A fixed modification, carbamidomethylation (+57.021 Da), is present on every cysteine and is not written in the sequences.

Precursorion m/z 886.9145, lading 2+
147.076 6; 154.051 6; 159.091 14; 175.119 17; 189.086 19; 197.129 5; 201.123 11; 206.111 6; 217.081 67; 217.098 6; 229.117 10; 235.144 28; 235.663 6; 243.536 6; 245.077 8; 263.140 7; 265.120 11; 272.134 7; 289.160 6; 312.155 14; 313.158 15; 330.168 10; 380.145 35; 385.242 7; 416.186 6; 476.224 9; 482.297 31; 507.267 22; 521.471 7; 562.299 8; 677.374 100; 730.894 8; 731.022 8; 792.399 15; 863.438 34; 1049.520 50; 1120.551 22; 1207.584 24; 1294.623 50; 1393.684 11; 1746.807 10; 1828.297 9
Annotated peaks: 175.119 is y1; 289.160 is y2; 507.267 is y4; 677.374 is y6; 792.399 is y7; 863.438 is y8; 1049.520 is y9; 1120.551 is y10; 1207.584 is y11; 1294.623 is y12; 1393.684 is y13; 217.081 is b2; 380.145 is b3; 272.134 is y2-NH3; 189.086 is a2; 235.144 is internal-YV-CO; 263.140 is internal-YV; 159.091 is immonium W
ID: SEYVSSAWADGIFANR, 0.99
Modified residues: none | Explained intensity: 71% | Bond coverage: 12 of 15 | Observed mass: 1771.814 Da

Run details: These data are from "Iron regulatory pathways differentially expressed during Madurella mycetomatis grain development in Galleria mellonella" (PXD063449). Sample origin: Madurella mycetomatis. Recorded for this sample: strain: MM55; material: mycelia; treatment: iron limitation; time: 7 days; medium: iron-deplete yeast nitrogen base with glucose and glutamine, pH 6.5; extract: SDS lysate, FASP tryptic digest. The digestion used trypsin. Recorded with HCD fragmentation (instrument: Q Exactive).